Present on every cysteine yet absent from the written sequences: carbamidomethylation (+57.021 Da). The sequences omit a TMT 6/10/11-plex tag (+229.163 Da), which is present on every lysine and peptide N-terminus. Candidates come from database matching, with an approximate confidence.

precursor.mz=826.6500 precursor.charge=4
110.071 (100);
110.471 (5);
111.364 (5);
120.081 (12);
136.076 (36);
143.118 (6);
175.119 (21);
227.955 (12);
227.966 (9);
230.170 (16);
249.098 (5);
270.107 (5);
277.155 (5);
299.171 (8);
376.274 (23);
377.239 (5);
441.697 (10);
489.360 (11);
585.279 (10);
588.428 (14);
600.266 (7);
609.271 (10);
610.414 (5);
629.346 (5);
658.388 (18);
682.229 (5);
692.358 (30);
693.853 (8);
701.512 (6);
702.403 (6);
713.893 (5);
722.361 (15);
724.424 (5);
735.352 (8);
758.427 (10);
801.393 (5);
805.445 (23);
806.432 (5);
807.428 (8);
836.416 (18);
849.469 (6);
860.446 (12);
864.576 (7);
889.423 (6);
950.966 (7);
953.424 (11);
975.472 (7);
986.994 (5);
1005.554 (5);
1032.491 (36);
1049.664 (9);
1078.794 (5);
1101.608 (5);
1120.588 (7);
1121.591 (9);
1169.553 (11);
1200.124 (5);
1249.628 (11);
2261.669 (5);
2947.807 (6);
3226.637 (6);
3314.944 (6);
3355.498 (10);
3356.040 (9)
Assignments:
mz,ion
175.119,y1 +R
658.388,y5
860.446,y7 +SD
975.472,y8 +D
1032.491,y9 +G
1169.553,y10 +H
585.279,y10++
377.239,b1 +F
692.358,b3 +WE
805.445,b4 +I
1005.554,b6 +IS
1120.588,b7 +D
1249.628,b8 +E
693.853,b9++ +H
722.361,b10++ +G
836.416,b12++ +ID
950.966,b15++ +ATG
110.071,imm(H)
120.081,imm(F)
136.076,imm(Y)
230.170,intact tag
1121.591,b7 isotope
Assignment: FWEIISDEHGIDATGAYHGDSDLQLER 0.99
PTMs: only the fixed ones
Theoretical neutral mass: 3302.5683 Da
Mass error: +0.8 ppm
Matched intensity: 57%
Backbone bonds with an ion: 16 of 26
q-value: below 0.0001
Precursor neutral mass: 3302.571 Da
Order not fixed by the main ion series: W2-E3, I5-S6, I11-D12, A13-G15, A16-Y17, S21-D22, L23-E26

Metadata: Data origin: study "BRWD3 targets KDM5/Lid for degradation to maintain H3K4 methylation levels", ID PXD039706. Organism of origin: Drosophila melanogaster. The sample: material: embryos; time: 18-24 h after egg laying; extract: anti-HA immunoprecipitation; mixed conditions: BRWD3-HA IP and Oregon-R control IP, 3 replicates each. Digestion: trypsin. For these measurements the instrument was Orbitrap Fusion and fragmentation was done by HCD.